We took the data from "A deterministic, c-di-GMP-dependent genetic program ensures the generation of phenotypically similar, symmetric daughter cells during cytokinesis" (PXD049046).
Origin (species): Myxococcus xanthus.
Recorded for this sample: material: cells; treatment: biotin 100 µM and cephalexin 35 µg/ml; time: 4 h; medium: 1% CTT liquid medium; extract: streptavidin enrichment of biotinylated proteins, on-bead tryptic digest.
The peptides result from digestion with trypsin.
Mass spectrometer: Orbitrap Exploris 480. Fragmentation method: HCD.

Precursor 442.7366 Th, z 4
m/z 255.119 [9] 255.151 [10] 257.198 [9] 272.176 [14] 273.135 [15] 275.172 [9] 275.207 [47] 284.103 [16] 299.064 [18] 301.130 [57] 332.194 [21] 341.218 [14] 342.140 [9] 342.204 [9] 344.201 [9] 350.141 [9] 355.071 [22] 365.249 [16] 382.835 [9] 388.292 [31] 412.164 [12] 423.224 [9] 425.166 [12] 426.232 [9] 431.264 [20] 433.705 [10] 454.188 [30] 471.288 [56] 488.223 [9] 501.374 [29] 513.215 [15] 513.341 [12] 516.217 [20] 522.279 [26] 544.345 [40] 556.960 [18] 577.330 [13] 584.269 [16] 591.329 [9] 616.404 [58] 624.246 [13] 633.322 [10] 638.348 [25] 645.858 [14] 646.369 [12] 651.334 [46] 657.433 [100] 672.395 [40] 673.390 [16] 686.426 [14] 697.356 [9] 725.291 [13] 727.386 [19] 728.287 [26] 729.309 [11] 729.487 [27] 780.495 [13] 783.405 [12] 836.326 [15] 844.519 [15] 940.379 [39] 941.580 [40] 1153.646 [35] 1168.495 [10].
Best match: VSQYHPDPDLDIIKK [99%]
Formula: C80H126N20O25
Monoisotopic mass: 1766.9203 Da
Bond coverage: 11 of 14
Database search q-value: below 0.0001
Precursor neutral mass: 1766.917 Da
Order not shown by the fragments: S2-Q3, P6-D7
Fragment matches:
m/z 255.119 [9][unassigned] 255.151 [10][unassigned] 257.198 [9][y(2)-H2O] 272.176 [14][unassigned] 273.135 [15][unassigned] 275.172 [9][unassigned] 275.207 [47][y(2)] 284.103 [16][unassigned] 299.064 [18][unassigned] 301.130 [57][unassigned] 332.194 [21][unassigned] 341.218 [14][unassigned] 342.140 [9][unassigned] 342.204 [9][internal LDI] 344.201 [9][unassigned] 350.141 [9][unassigned] 355.071 [22][unassigned] 365.249 [16][y(6)(2+)] 382.835 [9][unassigned] 388.292 [31][y(3)] 412.164 [12][unassigned] 423.224 [9][unassigned] 425.166 [12][internal PDPD] 426.232 [9][unassigned] 431.264 [20][unassigned] 433.705 [10][unassigned] 454.188 [30][unassigned] 471.288 [56][y(8)(2+)] 488.223 [9][unassigned] 501.374 [29][y(4)] 513.215 [15][unassigned] 513.341 [12][unassigned] 516.217 [20][internal SQYH] 522.279 [26][unassigned] 544.345 [40][unassigned] 556.960 [18][y(14)(3+)] 577.330 [13][y(10)(2+)] 584.269 [16][unassigned] 591.329 [9][unassigned] 616.404 [58][y(5)] 624.246 [13][unassigned] 633.322 [10][unassigned] 638.348 [25][unassigned] 645.858 [14][y(11)(2+)] 646.369 [12][unassigned] 651.334 [46][unassigned] 657.433 [100][unassigned] 672.395 [40][unassigned] 673.390 [16][unassigned] 686.426 [14][unassigned] 697.356 [9][unassigned] 725.291 [13][unassigned] 727.386 [19][y(12)(2+)] 728.287 [26][unassigned] 729.309 [11][unassigned] 729.487 [27][y(6)] 780.495 [13][unassigned] 783.405 [12][unassigned] 836.326 [15][unassigned] 844.519 [15][y(7)] 940.379 [39][unassigned] 941.580 [40][y(8)] 1153.646 [35][y(10)] 1168.495 [10][unassigned].
Probably co-isolated: NIILVGAGK (2+, m/z 442.78): y(3) at 275.172; y(4) at 332.194; b(3) at 341.218; y(5) at 431.264; y(6) at 544.345; y(7) at 657.433